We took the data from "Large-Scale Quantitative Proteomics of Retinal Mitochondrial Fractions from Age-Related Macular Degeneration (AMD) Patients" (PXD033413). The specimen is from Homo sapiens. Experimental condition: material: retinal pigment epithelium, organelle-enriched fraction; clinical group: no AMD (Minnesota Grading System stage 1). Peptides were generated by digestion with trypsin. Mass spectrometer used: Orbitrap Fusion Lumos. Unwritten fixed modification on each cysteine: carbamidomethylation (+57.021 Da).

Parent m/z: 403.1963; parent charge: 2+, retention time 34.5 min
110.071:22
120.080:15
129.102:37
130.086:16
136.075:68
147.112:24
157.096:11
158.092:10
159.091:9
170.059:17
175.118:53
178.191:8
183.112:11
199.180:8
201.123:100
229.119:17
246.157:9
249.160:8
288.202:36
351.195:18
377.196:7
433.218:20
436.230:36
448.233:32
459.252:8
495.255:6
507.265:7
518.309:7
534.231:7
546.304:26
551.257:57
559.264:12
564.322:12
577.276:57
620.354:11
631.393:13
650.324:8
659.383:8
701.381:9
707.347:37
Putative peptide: DLEAMAR
Confidence in the match: 99%
Elemental formula: C32H56N10O12S
Theoretical neutral mass: 804.3800 Da
Precursor error: -2.4 ppm
Cleavages seen: 5 of 6
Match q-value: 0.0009
Protein match: Surfeit locus protein 1 (SURF1, Q15526)
Protein positions: 231-237
Protein's organism: Homo sapiens
Stretches of unproven order: D1-L2
What each peak is: {"y1-NH3": 158.09, "y1": 175.12, "a2": 201.12, "b2": 229.12, "y2": 246.16, "y3": 377.20, "y4": 448.23, "y5-H2O": 559.26, "y5": 577.28}